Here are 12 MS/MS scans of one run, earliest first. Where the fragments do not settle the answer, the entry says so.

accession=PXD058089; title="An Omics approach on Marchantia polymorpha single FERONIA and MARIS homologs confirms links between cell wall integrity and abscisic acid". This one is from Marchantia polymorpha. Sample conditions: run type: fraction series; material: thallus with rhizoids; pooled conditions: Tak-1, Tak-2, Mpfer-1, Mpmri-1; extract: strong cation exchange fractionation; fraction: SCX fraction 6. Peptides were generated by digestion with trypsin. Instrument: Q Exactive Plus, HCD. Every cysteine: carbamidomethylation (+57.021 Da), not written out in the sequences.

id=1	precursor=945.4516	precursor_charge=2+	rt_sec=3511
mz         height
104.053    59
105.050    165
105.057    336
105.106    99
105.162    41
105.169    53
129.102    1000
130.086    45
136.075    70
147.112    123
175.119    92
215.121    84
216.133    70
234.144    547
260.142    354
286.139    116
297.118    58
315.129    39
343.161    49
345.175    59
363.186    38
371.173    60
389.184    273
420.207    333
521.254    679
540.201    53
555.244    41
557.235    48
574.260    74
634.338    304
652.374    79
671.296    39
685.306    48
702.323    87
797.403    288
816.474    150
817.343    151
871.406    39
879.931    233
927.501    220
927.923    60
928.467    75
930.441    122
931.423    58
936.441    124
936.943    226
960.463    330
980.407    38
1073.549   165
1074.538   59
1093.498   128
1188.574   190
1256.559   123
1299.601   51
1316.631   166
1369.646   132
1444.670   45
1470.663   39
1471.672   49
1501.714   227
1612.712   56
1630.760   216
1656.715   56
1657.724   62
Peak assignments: 147.11 -> y1; 234.14 -> y2; 363.19 -> y3; 420.21 -> y4; 521.25 -> y5; 634.34 -> y6; 797.40 -> y7; 960.46 -> y8; 1073.55 -> y9; 1188.57 -> y10; 1316.63 -> y11; 1501.71 -> y13; 1630.76 -> y14; 879.93 -> y15^2; 260.14 -> b2; 389.18 -> b3; 574.26 -> b5; 702.32 -> b6; 817.34 -> b7; 930.44 -> b8; 1093.50 -> b9; 1256.56 -> b10; 1369.65 -> b11; 129.10 -> y1-18; 130.09 -> y1-17; 216.13 -> y2-18; 345.18 -> y3-18; 1299.60 -> y11-17; 371.17 -> b3-18; 557.24 -> b5-17; 936.44 -> parent-18^2; 936.94 -> parent-17^2; 297.12 -> int. EGQ-18; 315.13 -> int. EGQ; 555.24 -> int. DIYY; 104.05 -> immonium M; 136.08 -> immonium Y
Plausible peptides:
1) MKEGQQDIYYITGESK, 99%
Molecular formula: C82H128N20O29S
Precursor error: +0.5 ppm

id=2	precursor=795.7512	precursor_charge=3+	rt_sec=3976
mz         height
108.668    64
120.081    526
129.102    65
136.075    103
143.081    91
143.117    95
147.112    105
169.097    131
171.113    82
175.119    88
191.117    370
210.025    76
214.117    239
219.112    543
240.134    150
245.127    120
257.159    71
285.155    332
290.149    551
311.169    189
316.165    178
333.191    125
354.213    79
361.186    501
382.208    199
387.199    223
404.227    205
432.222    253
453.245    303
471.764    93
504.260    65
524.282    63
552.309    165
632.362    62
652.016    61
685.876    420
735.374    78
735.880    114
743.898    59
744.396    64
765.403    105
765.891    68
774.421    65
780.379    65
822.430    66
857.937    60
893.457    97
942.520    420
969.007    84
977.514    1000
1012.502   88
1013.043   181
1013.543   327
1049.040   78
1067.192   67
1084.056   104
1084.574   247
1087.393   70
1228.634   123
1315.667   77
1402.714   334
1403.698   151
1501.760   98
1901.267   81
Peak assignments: 147.11 -> y1; 504.26 -> y4; 632.36 -> y5; 774.42 -> y7; 942.52 -> y9; 471.76 -> y9^2; 1013.54 -> y10; 1084.57 -> y11; 1228.63 -> y13; 1315.67 -> y14; 1402.71 -> y15; 1501.76 -> y16; 822.43 -> y18^2; 857.94 -> y19^2; 893.46 -> y20^2; 977.51 -> y22^2; 1013.04 -> y23^2; 1084.06 -> y25^2; 219.11 -> b2; 290.15 -> b3; 361.19 -> b4; 432.22 -> b5; 129.10 -> y1-18; 969.01 -> y22-17^2; 191.12 -> a2; 333.19 -> a4; 404.23 -> a5; 143.08 -> int. AA; 143.12 -> int. AV-28; 169.10 -> int. AP; 171.11 -> int. AV; 214.12 -> int. AAA; 240.13 -> int. AAP; 285.16 -> int. AAAA; 311.17 -> int. AAAP; 382.21 -> int. PAAAA; 453.25 -> int. PAAAAA; 120.08 -> immonium F
Plausible peptides:
1) FAAAAPAAAAAVSSGSAAPAAAKVEEK, 99%
Molecular formula: C104H169N29O35
Precursor error: -0.8 ppm

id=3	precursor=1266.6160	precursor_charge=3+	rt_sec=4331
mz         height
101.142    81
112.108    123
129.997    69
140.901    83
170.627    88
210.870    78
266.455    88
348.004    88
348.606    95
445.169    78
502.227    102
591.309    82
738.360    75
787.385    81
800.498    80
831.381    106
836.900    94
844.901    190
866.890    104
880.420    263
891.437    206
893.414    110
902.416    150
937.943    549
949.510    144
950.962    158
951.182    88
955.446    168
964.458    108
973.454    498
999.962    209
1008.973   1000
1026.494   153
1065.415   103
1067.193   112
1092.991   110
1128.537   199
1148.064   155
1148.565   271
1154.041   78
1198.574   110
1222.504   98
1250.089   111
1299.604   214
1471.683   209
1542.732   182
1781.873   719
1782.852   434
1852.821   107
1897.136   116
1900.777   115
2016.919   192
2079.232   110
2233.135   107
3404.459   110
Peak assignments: 955.45 -> y9; 1026.49 -> y10; 1198.57 -> y12; 1299.60 -> y13; 1542.73 -> y16; 1781.87 -> y19; 891.44 -> y19^2; 502.23 -> b5; 831.38 -> b16^2; 866.89 -> b17^2; 902.42 -> b18^2; 937.94 -> b19^2; 973.45 -> b20^2; 2016.92 -> b21; 1008.97 -> b21^2; 1128.54 -> b24^2; 1250.09 -> b27^2; 1782.85 -> b38^2; 1471.68 -> b14-18; 893.41 -> b18-18^2; 964.46 -> b20-18^2; 999.96 -> b21-18^2
Plausible peptides:
1) AGEPFGGEEKKEETTAAAAAAPAAATATTAATTTTTSESK, 90%
Molecular formula: C158H257N43O65
Precursor error: +3.6 ppm

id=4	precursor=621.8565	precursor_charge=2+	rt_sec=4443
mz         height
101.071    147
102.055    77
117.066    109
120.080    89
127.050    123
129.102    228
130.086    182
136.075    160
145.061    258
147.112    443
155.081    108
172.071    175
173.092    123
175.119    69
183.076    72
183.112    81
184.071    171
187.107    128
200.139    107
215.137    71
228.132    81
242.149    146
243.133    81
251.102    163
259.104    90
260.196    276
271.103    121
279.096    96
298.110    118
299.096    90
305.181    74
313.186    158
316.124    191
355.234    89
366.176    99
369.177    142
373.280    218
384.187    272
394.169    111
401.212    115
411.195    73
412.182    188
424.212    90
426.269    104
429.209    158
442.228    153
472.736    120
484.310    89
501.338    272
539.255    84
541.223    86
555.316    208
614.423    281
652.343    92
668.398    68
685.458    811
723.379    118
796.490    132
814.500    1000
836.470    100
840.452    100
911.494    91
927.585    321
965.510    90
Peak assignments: 147.11 -> y1; 260.20 -> y2; 373.28 -> y3; 501.34 -> y4; 614.42 -> y5; 685.46 -> y6; 814.50 -> y7; 927.59 -> y8; 145.06 -> b2; 316.12 -> b4; 429.21 -> b5; 129.10 -> y1-18; 130.09 -> y1-17; 484.31 -> y4-17; 796.49 -> y7-18; 127.05 -> b2-18; 184.07 -> b3-18; 298.11 -> b4-18; 299.10 -> b4-17; 411.20 -> b5-18; 412.18 -> b5-17; 541.22 -> b6-17; 965.51 -> b10-18; 117.07 -> a2; 401.21 -> a5; 172.07 -> int. GN; 200.14 -> int. NL-28; 215.14 -> int. LE-28; 228.13 -> int. NL; 242.15 -> int. IQ; 243.13 -> int. LE; 259.10 -> int. SGN; 313.19 -> int. AIQ; 355.23 -> int. IQI; 426.27 -> int. AIQI; 442.23 -> int. EAIQ; 101.07 -> immonium Q; 102.06 -> immonium E
Plausible peptides:
1) GSGNLEAIQIIK, 99%
Molecular formula: C54H95N15O18
Precursor error: +0.4 ppm

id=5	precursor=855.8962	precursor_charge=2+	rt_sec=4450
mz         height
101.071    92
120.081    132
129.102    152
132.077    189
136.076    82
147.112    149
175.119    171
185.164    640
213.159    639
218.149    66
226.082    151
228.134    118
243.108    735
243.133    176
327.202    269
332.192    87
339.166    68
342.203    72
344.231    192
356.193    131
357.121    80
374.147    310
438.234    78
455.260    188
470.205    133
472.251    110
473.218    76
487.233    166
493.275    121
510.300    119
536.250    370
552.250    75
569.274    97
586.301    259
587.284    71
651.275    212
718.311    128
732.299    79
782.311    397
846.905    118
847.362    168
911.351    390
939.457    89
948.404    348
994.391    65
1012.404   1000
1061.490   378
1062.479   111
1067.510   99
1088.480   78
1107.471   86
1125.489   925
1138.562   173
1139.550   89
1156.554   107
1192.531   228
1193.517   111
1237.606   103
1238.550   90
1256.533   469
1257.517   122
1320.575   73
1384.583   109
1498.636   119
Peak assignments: 147.11 -> y1; 218.15 -> y2; 332.19 -> y3; 536.25 -> y5; 651.28 -> y6; 782.31 -> y7; 911.35 -> y8; 1012.40 -> y9; 1125.49 -> y10; 1256.53 -> y11; 1384.58 -> y12; 1498.64 -> y13; 213.16 -> b2; 327.20 -> b3; 455.26 -> b4; 586.30 -> b5; 129.10 -> y1-18; 472.25 -> y5-64; 847.36 -> y8-64; 948.40 -> y9-64; 994.39 -> y9-18; 1061.49 -> y10-64; 1107.47 -> y10-18; 1192.53 -> y11-64; 438.23 -> b4-17; 569.27 -> b5-17; 185.16 -> a2; 228.13 -> int. LN; 243.11 -> int. NQ; 356.19 -> int. LNQ; 374.15 -> int. NQM; 487.23 -> int. LNQM; 101.07 -> immonium Q
Plausible peptides:
1) VLNQMLTEMDGM[Oxidation]NAK, 50%
2) VLNQMITEMDGM[Oxidation]NAK, 50%
The sequence fits with Ile and with Leu.

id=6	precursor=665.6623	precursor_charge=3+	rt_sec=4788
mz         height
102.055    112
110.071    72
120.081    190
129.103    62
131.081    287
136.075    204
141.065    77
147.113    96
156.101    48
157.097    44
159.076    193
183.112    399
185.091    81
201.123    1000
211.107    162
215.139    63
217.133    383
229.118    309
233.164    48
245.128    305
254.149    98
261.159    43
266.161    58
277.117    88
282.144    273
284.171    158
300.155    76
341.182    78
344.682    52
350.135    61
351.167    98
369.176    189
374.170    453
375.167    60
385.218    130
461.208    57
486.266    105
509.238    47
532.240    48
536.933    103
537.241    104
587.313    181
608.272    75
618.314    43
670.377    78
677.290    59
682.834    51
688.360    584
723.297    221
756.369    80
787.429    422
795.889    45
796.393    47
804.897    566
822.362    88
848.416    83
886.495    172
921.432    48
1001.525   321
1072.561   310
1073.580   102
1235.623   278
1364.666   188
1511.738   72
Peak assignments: 147.11 -> y1; 284.17 -> y2; 385.22 -> y3; 486.27 -> y4; 587.31 -> y5; 688.36 -> y6; 344.68 -> y6^2; 787.43 -> y7; 886.50 -> y8; 1001.53 -> y9; 1072.56 -> y10; 1235.62 -> y11; 618.31 -> y11^2; 1364.67 -> y12; 682.83 -> y12^2; 1511.74 -> y13; 756.37 -> y13^2; 804.90 -> y14^2; 848.42 -> y15^2; 229.12 -> b2; 300.16 -> b3; 129.10 -> y1-18; 266.16 -> y2-18; 795.89 -> y14-18^2; 211.11 -> b2-18; 282.14 -> b3-18; 369.18 -> b4-18; 102.06 -> a1; 201.12 -> a2; 131.08 -> int. AS-28; 141.07 -> int. AS-18; 157.10 -> int. SP-28; 159.08 -> int. AS; 185.09 -> int. SP; 217.13 -> int. PF-28; 245.13 -> int. PF; 277.12 -> int. FE; 350.14 -> int. YAD; 374.17 -> int. PFE; 608.27 -> int. PFEYA; 723.30 -> int. PFEYAD; 110.07 -> immonium H; 120.08 -> immonium F; 136.08 -> immonium Y; 796.39 -> y14-18^2 13C
Plausible peptides:
1) EVASPFEYADVVTTTTHK, 99%
Molecular formula: C89H135N21O31
Precursor error: +0.9 ppm

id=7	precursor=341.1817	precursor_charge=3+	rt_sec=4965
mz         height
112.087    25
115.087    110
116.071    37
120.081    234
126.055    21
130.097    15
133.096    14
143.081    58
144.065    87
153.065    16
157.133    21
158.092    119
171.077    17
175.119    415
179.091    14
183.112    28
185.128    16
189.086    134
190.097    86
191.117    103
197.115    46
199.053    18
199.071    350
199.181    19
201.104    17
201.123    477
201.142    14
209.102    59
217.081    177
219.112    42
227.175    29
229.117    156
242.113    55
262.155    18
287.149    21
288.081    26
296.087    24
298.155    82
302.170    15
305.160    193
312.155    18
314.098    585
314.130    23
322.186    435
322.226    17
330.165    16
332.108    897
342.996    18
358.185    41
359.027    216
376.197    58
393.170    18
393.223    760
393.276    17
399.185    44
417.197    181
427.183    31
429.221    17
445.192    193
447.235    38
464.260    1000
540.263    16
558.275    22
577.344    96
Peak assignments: 175.12 -> y1; 322.19 -> y2; 393.22 -> y3; 197.12 -> y3^2; 464.26 -> y4; 577.34 -> y5; 217.08 -> b2; 332.11 -> b3; 445.19 -> b4; 558.28 -> b5; 158.09 -> y1-17; 305.16 -> y2-17; 376.20 -> y3-17; 447.24 -> y4-17; 199.07 -> b2-18; 314.10 -> b3-18; 427.18 -> b4-18; 540.26 -> b5-18; 189.09 -> a2; 417.20 -> a4; 115.09 -> int. AA-28; 143.08 -> int. AA; 157.13 -> int. LA-28; 185.13 -> int. LA; 191.12 -> int. AF-28; 199.18 -> int. IL-28; 201.12 -> int. DI-28; 219.11 -> int. AF; 227.18 -> int. IL; 229.12 -> int. DI; 312.16 -> int. TDI-18; 330.17 -> int. TDI; 112.09 -> immonium R-17; 120.08 -> immonium F
Plausible peptides:
1) DTDILAAFR, 99%
Molecular formula: C45H72N12O15
Precursor error: -0.7 ppm

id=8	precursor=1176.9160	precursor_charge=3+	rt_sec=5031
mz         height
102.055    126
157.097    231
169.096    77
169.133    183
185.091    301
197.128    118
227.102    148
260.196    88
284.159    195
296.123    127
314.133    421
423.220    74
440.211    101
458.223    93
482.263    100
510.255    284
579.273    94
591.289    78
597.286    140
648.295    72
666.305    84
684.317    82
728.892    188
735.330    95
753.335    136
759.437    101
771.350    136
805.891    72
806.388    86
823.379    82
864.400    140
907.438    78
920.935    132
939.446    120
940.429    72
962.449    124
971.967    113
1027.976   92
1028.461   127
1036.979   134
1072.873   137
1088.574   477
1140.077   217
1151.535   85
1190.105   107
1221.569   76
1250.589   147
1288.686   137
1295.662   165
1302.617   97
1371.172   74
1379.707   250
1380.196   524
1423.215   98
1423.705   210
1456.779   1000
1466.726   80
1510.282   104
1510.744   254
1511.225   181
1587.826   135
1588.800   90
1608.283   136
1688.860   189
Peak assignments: 260.20 -> y2; 759.44 -> y7; 1088.57 -> y10; 1288.69 -> y12; 1456.78 -> y14; 728.89 -> y14^2; 1587.83 -> y15; 1688.86 -> y16; 1140.08 -> y21^2; 1295.66 -> y24^2; 1379.71 -> y26^2; 1423.22 -> y27^2; 1466.73 -> y28^2; 185.09 -> b2; 314.13 -> b3; 510.26 -> b5; 597.29 -> b6; 684.32 -> b7; 771.35 -> b8; 939.45 -> b10; 1250.59 -> b13; 864.40 -> b17^2; 920.94 -> b18^2; 1036.98 -> b20^2; 1371.17 -> y26-17^2; 296.12 -> b3-18; 579.27 -> b6-18; 666.31 -> b7-18; 753.34 -> b8-18; 962.45 -> b19-18^2; 1027.98 -> b20-18^2; 1028.46 -> b20-17^2; 157.10 -> a2; 482.26 -> a5; 169.10 -> int. PA; 169.13 -> int. PV-28; 197.13 -> int. PV; 227.10 -> int. PE; 284.16 -> int. PVS; 423.22 -> int. PEPV; 458.22 -> int. ENIT; 591.29 -> int. PHENI; 102.06 -> immonium E; 1423.71 -> y27^2 13C
Plausible peptides:
1) SPEPVSSSPAPDVPHENITMPALSPTMTQGNVLK, 95%
Molecular formula: C152H246N40O52S2
Precursor error: -0.4 ppm

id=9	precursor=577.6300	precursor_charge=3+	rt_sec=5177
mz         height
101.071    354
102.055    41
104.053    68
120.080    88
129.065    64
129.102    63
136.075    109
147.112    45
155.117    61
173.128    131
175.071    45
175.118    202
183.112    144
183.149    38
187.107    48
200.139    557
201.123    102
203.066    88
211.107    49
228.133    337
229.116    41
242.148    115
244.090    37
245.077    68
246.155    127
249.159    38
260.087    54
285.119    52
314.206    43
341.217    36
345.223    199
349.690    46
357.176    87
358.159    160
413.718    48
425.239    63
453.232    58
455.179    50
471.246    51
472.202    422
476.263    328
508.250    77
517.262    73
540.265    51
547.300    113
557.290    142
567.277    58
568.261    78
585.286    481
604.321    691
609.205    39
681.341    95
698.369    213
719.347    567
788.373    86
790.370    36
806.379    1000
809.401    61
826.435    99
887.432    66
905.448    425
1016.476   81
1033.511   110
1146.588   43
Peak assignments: 175.12 -> y1; 246.16 -> y2; 345.22 -> y3; 476.26 -> y4; 547.30 -> y5; 604.32 -> y6; 719.35 -> y7; 806.38 -> y8; 905.45 -> y9; 453.23 -> y9^2; 1033.51 -> y10; 517.26 -> y10^2; 1146.59 -> y11; 228.13 -> b2; 357.18 -> b3; 472.20 -> b4; 585.29 -> b5; 698.37 -> b6; 826.44 -> b7; 788.37 -> y8-18; 887.43 -> y9-18; 1016.48 -> y10-17; 508.25 -> y10-18^2; 211.11 -> b2-17; 455.18 -> b4-17; 567.28 -> b5-18; 568.26 -> b5-17; 681.34 -> b6-17; 809.40 -> b7-17; 200.14 -> a2; 557.29 -> a5; 129.07 -> int. GA; 175.07 -> int. SD-28; 187.11 -> int. VS; 201.12 -> int. DI-28; 203.07 -> int. SD; 229.12 -> int. DI; 242.15 -> int. IQ; 244.09 -> int. DGA; 245.08 -> int. ED; 260.09 -> int. SDG; 341.22 -> int. IQV; 358.16 -> int. LED; 471.25 -> int. LEDI; 101.07 -> immonium Q; 102.06 -> immonium E; 104.05 -> immonium M
Plausible peptides:
1) NLEDIIQVSDGAMVAR, 99%
Molecular formula: C72H123N21O26S
Precursor error: +0.7 ppm

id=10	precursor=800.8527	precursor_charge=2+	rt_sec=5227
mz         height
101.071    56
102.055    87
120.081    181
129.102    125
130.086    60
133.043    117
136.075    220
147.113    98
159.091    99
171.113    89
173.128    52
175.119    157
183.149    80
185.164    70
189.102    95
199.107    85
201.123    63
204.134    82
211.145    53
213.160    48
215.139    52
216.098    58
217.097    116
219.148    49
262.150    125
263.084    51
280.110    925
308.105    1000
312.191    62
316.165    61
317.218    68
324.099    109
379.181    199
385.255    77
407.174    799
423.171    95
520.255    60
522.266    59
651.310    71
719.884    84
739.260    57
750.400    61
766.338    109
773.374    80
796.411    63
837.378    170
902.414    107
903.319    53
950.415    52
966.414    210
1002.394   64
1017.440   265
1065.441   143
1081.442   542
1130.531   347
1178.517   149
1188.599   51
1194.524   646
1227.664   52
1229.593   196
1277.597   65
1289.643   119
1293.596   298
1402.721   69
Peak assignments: 175.12 -> y1; 262.15 -> y2; 522.27 -> y4; 651.31 -> y5; 766.34 -> y6; 837.38 -> y7; 966.41 -> y8; 1081.44 -> y9; 1194.52 -> y10; 1293.60 -> y11; 308.11 -> b2; 407.17 -> b3; 520.26 -> b4; 773.37 -> y7-64; 902.41 -> y8-64; 1017.44 -> y9-64; 1130.53 -> y10-64; 1229.59 -> y11-64; 133.04 -> a1; 280.11 -> a2; 379.18 -> a3; 173.13 -> int. LS-28; 185.16 -> int. VL-28; 201.12 -> int. LS; 213.16 -> int. VL; 102.06 -> immonium E; 120.08 -> immonium F
Plausible peptides:
1) CFVLDEADEM[Oxidation]LSR, 99%
Molecular formula: C66H105N17O25S2
Precursor error: -0.0 ppm

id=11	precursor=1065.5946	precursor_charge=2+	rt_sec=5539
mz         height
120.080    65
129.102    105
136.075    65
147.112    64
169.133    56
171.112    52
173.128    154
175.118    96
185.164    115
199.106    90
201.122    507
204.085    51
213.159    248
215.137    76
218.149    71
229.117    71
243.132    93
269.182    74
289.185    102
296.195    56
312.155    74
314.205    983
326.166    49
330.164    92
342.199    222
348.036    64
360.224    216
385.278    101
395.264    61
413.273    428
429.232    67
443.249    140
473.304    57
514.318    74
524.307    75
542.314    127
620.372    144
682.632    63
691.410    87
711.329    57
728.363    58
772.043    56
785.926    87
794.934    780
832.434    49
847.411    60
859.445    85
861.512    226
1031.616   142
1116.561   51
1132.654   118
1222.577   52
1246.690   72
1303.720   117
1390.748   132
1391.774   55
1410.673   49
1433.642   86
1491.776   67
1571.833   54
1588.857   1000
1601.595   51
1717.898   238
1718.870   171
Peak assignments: 147.11 -> y1; 218.15 -> y2; 289.19 -> y3; 360.22 -> y4; 473.30 -> y5; 620.37 -> y6; 691.41 -> y7; 861.51 -> y9; 1031.62 -> y11; 1132.65 -> y12; 1303.72 -> y14; 1390.75 -> y15; 1588.86 -> y17; 794.93 -> y17^2; 1717.90 -> y18; 859.45 -> y18^2; 201.12 -> b2; 314.21 -> b3; 413.27 -> b4; 542.31 -> b5; 129.10 -> y1-18; 1571.83 -> y17-17; 785.93 -> y17-18^2; 296.20 -> b3-18; 395.26 -> b4-18; 524.31 -> b5-18; 173.13 -> a2; 385.28 -> a4; 514.32 -> a5; 171.11 -> int. GI; 185.16 -> int. LV-28; 199.11 -> int. PT; 213.16 -> int. LV; 229.12 -> int. VE; 326.17 -> int. VEP; 342.20 -> int. LVE; 120.08 -> immonium F
Plausible peptides:
1) SILVEPTSGNTGIGLAFIAAAK, 99%
Molecular formula: C96H160N24O30
Precursor error: +0.7 ppm

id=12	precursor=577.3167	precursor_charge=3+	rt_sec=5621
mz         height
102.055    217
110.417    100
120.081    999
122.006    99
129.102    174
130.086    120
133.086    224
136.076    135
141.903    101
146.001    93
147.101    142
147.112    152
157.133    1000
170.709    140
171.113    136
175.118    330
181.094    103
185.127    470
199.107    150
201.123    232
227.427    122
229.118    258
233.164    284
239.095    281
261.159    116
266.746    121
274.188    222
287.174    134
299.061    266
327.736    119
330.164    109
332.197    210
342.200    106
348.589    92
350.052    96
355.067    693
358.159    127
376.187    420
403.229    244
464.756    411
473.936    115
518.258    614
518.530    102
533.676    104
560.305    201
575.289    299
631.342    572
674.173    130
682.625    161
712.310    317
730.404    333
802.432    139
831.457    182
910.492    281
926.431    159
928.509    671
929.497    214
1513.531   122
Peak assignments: 175.12 -> y1; 274.19 -> y2; 403.23 -> y3; 518.26 -> y4; 631.34 -> y5; 730.40 -> y6; 831.46 -> y7; 928.51 -> y8; 464.76 -> y8^2; 185.13 -> b2; 332.20 -> b3; 560.31 -> b5; 802.43 -> b7; 910.49 -> y8-18; 157.13 -> a2; 171.11 -> int. PT-28; 199.11 -> int. PT; 201.12 -> int. TV; 229.12 -> int. LD; 233.16 -> int. IF-28; 261.16 -> int. IF; 342.20 -> int. LDL; 358.16 -> int. DLE; 376.19 -> int. FLD; 102.06 -> immonium E; 120.08 -> immonium F
Plausible peptides:
1) AIFLDLEPTVIDEVR, 99%
Molecular formula: C79H128N18O25
Precursor error: -0.9 ppm